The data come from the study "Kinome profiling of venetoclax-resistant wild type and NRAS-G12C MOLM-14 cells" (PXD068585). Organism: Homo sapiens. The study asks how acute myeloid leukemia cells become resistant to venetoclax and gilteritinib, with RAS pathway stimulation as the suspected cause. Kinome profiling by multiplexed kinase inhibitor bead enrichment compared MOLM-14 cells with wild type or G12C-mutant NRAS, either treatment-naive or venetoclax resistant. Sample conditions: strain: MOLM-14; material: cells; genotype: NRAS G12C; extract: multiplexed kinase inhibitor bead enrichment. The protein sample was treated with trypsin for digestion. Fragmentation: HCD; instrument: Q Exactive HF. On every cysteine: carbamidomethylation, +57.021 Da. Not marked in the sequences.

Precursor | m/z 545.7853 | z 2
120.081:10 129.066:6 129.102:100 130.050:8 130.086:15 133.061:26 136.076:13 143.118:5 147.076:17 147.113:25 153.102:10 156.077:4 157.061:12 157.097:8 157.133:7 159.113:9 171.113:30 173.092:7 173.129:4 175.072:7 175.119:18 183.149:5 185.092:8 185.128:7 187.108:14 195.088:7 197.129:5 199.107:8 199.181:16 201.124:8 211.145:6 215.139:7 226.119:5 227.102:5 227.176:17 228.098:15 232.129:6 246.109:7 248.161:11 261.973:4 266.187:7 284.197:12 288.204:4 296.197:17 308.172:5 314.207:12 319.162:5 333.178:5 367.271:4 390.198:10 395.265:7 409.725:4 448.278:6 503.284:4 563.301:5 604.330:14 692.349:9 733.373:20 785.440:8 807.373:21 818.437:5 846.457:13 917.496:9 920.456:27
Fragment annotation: y1-H2O at 129.102, y1-NH3 at 130.086, a1 at 143.118, y1 at 147.113, b1 at 171.113, y2 at 248.161, b2-H2O at 266.187, b2 at 284.197, y4 at 448.278, y5 at 563.301, y6 at 692.349, y7 at 807.373, y8 at 920.456
Top candidate: (+42.01)-KLDEDSLTK
Match confidence: 0.90
Modified residues: acetylation on the N-terminus
Chemical formula: C46H79N11O19
Calculated mass: 1089.5554 Da
Intensity explained: 37%
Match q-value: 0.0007
Protein: Serine/threonine-protein kinase 4 (STK4, Q13043)
Protein positions: 16-24
Protein's organism: Homo sapiens
Order not shown by the fragments: S6-L7